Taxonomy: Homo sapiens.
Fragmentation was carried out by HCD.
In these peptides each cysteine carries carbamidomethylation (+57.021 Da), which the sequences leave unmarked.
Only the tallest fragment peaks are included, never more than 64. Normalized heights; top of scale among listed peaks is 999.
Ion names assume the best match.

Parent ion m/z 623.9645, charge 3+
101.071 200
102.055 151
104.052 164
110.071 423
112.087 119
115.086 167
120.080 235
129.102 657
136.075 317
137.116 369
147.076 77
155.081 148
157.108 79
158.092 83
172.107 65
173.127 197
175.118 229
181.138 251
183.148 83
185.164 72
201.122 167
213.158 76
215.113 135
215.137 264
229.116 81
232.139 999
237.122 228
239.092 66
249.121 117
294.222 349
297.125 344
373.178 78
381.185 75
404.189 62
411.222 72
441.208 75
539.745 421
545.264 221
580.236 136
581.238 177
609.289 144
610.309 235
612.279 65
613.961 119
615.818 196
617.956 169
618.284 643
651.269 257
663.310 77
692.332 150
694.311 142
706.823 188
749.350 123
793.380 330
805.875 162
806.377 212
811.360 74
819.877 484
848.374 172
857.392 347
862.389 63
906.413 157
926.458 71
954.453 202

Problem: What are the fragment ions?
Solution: 175.12 y1 +R | 232.14 y2 +G | 545.26 y5 +SPE | 692.33 y6 +F | 793.38 y7 +T | 610.31 y11 2+ | 749.35 y13 2+ +YD | 857.39 y15 2+ +SE | 373.18 b3 +RSE | 651.27 b5 +YD | 404.19 b6 2+ +R | 663.31 b11 2+ | 706.82 b12 2+ +S | 819.88 b14 2+ +PE | 848.37 b15 2+ +G | 157.11 y1-H2O | 158.09 y1-NH3 | 215.11 y2-NH3 | 441.21 y4-NH3 | 811.36 b14-NH3 2+ | 617.96 precursor-H2O 3+ | 618.28 precursor-NH3 3+ | 249.12 int TF | 102.06 immonium E | 112.09 immonium R-NH3 | 120.08 immonium F | 136.08 immonium Y

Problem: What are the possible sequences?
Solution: RSEYDRGVNTFSPEGR (prob. 0.99)

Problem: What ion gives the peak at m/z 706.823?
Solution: Assignment for m/z 706.823: b12 2+, i.e. the first 12 residues (RSEYDRGVNTFS), charge 2+.